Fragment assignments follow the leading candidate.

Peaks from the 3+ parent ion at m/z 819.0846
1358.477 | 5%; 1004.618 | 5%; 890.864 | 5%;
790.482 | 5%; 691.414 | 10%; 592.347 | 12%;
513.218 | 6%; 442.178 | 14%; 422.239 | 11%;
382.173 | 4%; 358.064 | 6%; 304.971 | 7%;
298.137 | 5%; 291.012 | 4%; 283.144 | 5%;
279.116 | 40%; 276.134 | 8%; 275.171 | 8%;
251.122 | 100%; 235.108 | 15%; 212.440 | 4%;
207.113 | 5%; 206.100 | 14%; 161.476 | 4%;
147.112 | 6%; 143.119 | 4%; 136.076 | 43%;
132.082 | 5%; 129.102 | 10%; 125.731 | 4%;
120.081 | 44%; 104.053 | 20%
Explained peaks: 147.112 y1 +K, 275.171 y2 +Q, 422.239 y3 +F, 592.347 y5 +GL, 691.414 y6 +V, 790.482 y7 +V, 1004.618 y9 +TL, 279.116 b2 +MF, 442.178 b3 +Y, 513.218 b4 +A, 129.102 y1-H2O, 251.122 a2, 207.113 int(YA-CO), 235.108 int(YA), 276.134 int(FQ), 382.173 int(FYA), 104.053 imm. M, 120.081 imm. F, 136.076 imm. Y
Possible sequences:
  MFYAVQQSEHTETLVVGLFQK (prob. 0.99)
Mods: none
Elemental formula: C112H171N27O33S
Precursor error: +2.7 ppm
Matched intensity: 84%
Source protein: Probable cytosol aminopeptidase (pepA, O32106)
Residues: 1-21
Protein's organism: Bacillus subtilis
Residues the ladder does not order: M1-F2, V5-E12, T13-L14, G17-L18

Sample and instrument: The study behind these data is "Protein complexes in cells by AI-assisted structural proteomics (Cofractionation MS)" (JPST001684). organism=Bacillus subtilis subsp. subtilis str. 168. Experimental condition: strain: 168. Protein cleavage by trypsin. The peptides were measured on Q Exactive.